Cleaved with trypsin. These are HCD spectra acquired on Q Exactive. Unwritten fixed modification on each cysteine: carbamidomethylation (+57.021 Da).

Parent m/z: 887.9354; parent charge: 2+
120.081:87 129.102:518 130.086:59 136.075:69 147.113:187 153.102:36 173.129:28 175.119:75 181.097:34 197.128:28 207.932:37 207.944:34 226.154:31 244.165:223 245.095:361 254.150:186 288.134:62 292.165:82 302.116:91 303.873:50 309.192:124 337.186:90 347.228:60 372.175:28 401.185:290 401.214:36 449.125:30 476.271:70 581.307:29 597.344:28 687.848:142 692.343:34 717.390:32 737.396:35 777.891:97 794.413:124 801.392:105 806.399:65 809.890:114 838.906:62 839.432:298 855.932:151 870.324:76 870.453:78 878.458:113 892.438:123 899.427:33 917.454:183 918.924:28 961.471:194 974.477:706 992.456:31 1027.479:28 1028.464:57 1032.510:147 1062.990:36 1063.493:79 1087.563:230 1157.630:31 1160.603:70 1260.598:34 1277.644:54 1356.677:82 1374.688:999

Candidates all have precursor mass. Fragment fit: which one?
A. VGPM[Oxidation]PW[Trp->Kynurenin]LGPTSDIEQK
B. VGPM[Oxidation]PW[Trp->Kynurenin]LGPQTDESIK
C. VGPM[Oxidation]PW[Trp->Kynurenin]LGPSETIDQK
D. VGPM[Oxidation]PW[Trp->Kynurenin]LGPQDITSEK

B, i.e. VGPM[Oxidation]PW[Trp->Kynurenin]LGPQTDESIK. Number of matched b and y ions: 11 for A, 14 for B, 11 for C and 12 for D.

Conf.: 0.90
Fragment ions:
| m/z | ion |
|---|---|
| 129.102 | a2 |
| 130.086 | y1-NH3 |
| 147.113 | y1 |
| 226.154 | a3 |
| 245.095 | internal PM[Oxidation] |
| 254.150 | b3 |
| 288.134 | internal PW[Trp->Kynurenin] |
| 302.116 | internal GPM[Oxidation] |
| 337.186 | b4-CH4SO |
| 347.228 | y3 |
| 401.185 | b4 |
| 401.214 | internal PW[Trp->Kynurenin]L |
| 476.271 | y4 |
| 687.848 | y12²⁺ |
| 692.343 | y6 |
| 737.396 | b7-CH4SO |
| 777.891 | y14-CH4SO²⁺ |
| 801.392 | b7 |
| 809.890 | y14²⁺ |
| 855.932 | p-CH4SO²⁺ |
| 917.454 | y8 |
| 974.477 | y9 |
| 1087.563 | y10 |
| 1260.598 | y11-NH3 |
| 1277.644 | y11 |
| 1356.677 | y12-H2O |
| 1374.688 | y12 |